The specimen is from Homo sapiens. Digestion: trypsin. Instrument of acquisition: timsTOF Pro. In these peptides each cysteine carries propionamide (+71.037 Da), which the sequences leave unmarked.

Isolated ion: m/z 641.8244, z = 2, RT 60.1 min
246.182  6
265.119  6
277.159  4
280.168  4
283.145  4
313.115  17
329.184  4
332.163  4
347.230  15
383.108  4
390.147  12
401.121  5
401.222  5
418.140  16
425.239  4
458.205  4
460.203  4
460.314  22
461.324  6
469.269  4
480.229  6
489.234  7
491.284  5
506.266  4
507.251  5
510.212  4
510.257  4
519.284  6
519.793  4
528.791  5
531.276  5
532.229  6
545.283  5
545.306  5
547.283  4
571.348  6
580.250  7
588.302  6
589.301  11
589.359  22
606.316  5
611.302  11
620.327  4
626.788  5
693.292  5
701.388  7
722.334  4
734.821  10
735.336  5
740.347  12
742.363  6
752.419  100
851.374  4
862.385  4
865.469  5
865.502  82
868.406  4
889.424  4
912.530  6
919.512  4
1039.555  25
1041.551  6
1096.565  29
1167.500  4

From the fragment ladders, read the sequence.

Precursor: m/z 641.8244; charge: 2+; neutral mass: 1281.634 Da.

Beginning at water plus a proton (19.018), read the y ions from the C-terminus:
y2 246.182: +227.164 = maybe K + V; order not shown
y3 347.230: +101.048 = T
y4 460.314: +113.084 = L/I
y5 589.359: +129.045 = E
y6 752.419: +163.060 = Y
y7 865.502: +113.083 = L/I
y8 1039.555: +174.053 = C(+71.04)
y9 1096.565: +57.010 = G
Whole peptide (MH+) minus the last y ion: 186.08 = maybe W, or A + D, or E + G; order not shown

That gives [gap 186.08]GCLYELT[gap 227.164]; these steps do not settle the rest. Any L could be I.

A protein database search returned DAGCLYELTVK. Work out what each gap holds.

DA weighs 186.064, for the gap of 186.08.
VK weighs 227.163, for the gap of 227.164.
Its calculated mass is 1281.627 Da, and the precursor gives 1281.634.

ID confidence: very strong, 99%
Matched peaks: y2 246.182 | y3 347.230 | a4 390.147 | b4 418.140 | y4 460.314 | internal-LYEL 519.284 | y5-H2O 571.348 | y5 589.359 | y6 752.419 | y7 865.502 | y8 1039.555 | y9 1096.565